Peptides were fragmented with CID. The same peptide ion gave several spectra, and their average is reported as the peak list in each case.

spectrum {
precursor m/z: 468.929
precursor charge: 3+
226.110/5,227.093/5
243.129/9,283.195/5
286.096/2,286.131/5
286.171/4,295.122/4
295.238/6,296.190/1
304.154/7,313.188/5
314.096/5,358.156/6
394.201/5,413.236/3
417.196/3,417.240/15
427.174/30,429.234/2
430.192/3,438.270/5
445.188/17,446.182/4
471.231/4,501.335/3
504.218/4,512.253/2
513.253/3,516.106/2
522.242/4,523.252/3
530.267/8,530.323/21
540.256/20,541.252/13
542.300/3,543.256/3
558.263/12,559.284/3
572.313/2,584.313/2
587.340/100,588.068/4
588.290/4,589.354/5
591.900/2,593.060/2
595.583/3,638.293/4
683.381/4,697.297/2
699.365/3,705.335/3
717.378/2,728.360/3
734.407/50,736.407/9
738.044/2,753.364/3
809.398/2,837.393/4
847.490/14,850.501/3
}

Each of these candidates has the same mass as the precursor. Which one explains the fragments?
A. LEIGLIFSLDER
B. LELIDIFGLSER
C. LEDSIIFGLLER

Answer: C

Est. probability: 0.99
Interpreted peaks: [(304.15, "y2"), (417.24, "y3"), (530.32, "y4"), (587.34, "y5"), (734.41, "y6"), (847.49, "y7"), (243.13, "b2"), (358.16, "b3"), (445.19, "b4"), (558.26, "b5"), (717.38, "y6-NH3"), (427.17, "b4-H2O"), (540.26, "b5-H2O"), (417.20, "a4"), (530.27, "a5"), (413.24, "internal GLLE"), (429.23, "internal DSII"), (541.25, "b5-H2O 13C")]